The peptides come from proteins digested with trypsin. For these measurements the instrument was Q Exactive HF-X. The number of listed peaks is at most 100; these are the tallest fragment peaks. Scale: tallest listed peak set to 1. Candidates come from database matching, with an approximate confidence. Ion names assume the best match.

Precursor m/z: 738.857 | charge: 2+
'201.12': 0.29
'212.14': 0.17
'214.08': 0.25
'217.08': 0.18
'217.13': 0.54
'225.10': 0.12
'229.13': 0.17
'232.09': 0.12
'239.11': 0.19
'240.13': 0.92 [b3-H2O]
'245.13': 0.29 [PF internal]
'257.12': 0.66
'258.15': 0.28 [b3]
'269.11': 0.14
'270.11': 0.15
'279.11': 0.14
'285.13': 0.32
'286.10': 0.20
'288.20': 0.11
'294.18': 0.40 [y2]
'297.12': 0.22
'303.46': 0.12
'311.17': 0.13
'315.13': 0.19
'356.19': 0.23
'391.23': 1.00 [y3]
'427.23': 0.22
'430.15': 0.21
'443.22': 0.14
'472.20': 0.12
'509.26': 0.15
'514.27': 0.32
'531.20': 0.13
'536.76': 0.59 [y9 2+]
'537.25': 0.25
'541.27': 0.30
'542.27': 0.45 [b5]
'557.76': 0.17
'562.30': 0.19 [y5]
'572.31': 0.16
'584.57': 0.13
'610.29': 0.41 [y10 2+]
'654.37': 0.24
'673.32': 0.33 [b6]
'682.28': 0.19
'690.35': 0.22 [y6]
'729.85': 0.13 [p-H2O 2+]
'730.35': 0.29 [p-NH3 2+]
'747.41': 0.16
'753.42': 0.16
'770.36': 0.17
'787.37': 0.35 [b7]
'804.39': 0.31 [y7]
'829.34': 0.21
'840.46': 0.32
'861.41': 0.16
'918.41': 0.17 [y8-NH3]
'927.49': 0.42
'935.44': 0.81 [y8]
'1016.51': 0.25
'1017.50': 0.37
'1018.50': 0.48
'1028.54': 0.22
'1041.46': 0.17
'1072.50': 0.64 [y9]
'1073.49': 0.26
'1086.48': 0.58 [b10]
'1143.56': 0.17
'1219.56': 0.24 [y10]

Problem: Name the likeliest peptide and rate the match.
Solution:
- GTVFHMNQGNPFK (prob. 99%)

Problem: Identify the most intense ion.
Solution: m/z 391.23: y3, the last 3 residues (PFK), charge 1+.

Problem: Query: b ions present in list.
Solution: b3, b5, b6, b7 and b10.

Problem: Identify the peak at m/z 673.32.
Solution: m/z 673.32 is identified as b6, representing the first 6 residues (GTVFHM), charge 1+.

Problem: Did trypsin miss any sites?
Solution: No missed cleavages.